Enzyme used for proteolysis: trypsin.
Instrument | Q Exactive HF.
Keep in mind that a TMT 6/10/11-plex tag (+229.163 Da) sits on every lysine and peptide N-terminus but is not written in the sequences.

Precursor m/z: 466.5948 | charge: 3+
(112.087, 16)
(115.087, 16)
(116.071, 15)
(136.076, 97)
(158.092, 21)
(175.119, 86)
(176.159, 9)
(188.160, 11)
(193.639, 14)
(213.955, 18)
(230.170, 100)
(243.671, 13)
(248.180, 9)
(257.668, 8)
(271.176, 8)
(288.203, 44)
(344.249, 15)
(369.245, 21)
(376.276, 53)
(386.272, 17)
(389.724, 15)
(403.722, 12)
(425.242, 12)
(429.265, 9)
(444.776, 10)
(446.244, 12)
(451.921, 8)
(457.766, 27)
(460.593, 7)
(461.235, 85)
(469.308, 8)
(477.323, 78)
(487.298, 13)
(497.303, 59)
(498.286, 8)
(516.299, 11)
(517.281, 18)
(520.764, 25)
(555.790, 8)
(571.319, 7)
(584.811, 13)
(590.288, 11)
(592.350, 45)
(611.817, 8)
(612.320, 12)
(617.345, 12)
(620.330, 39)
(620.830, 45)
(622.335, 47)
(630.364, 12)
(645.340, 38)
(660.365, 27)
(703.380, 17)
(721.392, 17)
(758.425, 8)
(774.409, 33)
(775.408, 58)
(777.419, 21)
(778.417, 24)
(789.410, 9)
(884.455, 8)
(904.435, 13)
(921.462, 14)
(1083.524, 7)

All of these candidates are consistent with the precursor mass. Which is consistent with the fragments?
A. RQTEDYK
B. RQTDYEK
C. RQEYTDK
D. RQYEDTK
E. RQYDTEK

D, i.e. RQYEDTK. Ion types: b and y; matched: 5 for A, 5 for B, 7 for C, 11 for D and 6 for E.

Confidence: confident
Fragment matches:
112.087,imm R-NH3
136.076,imm Y
193.639,b1++
230.170,whole tag
257.668,b2++
376.276,y1
386.272,b1
403.722,b4++
460.593,parent-H2O+++
461.235,b5++
477.323,y2
497.303,b2-NH3
592.350,y3
660.365,b3-NH3
703.380,y4-H2O
721.392,y4
789.410,b4-NH3
884.455,y5
904.435,b5-NH3
921.462,b5
Likely co-fragmented peptide: AGASELR, 2+, precursor 466.77. Ions: y1 175.119, y2 288.203, b3 429.265, b4 516.299, b5 645.340, b6 758.425